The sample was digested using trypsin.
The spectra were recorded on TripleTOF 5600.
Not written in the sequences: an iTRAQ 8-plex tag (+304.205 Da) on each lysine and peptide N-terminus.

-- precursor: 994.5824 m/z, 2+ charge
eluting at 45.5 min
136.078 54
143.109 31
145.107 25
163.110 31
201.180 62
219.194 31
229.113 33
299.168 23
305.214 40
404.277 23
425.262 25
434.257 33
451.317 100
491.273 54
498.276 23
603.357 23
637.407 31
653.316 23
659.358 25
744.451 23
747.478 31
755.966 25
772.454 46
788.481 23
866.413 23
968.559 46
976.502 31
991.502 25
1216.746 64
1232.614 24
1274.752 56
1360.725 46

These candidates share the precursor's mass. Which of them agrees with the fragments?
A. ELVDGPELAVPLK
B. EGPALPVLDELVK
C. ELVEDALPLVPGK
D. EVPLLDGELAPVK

B, EGPALPVLDELVK. Series b and y, matched ions: 2 for A, 7 for B, 2 for C and 2 for D.

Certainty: 0.99
Fragment assignments: {"305.214": "whole tag", "434.257": "b1", "451.317": "y1", "491.273": "b2", "659.358": "b4", "744.451": "a5", "772.454": "b5", "968.559": "b7", "1216.746": "y8"}